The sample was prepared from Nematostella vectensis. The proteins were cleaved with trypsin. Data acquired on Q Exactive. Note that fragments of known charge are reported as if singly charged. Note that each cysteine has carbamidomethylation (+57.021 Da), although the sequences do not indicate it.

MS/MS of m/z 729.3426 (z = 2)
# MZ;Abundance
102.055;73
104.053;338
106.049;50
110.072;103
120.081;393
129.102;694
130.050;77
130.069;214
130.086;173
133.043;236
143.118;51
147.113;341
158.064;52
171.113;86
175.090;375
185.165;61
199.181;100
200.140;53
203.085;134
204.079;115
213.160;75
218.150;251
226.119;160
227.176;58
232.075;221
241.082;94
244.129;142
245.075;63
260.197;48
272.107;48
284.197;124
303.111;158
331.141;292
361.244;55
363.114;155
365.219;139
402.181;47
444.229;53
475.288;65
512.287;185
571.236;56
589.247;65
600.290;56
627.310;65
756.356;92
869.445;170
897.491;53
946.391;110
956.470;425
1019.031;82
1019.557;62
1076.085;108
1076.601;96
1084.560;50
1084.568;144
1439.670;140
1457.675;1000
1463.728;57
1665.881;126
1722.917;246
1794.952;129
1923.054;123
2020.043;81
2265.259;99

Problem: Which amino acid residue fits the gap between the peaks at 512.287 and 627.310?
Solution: They sit 115.023 apart, and that matches aspartate (D) (residue mass 115.027).

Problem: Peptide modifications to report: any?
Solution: Yes. The peptide carries the following: acetylation on the N-terminus.

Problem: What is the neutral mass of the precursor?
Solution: Computed: 1456.671 Da. Method: (m/z − 1.00728) × 2.

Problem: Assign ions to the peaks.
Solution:
prec	1457.675
y1-H2O	129.102
y8	956.470
Imm-F	120.081
y1	147.113
y2	218.150
y4	512.287
y1-NH3	130.086
y7	869.445
y9	1084.568
y3	365.219
b8	946.391
b2-H2O	241.082
y6	756.356
b1	130.050
a1	102.055
b5	589.247
y5	627.310
b5-H2O	571.236
y2-H2O	200.140

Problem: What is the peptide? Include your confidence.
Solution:
- [Acetyl]-SEDKSLEDFFAK | very high, 99%

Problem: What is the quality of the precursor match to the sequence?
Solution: The expected m/z is 729.3434, making the error -1.1 ppm.

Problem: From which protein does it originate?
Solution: Protein CDV3 homolog (NEMVEDRAFT_v1g244991, A7SFV4), residues 2 to 13.

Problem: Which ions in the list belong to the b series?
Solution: b1, b5 and b8.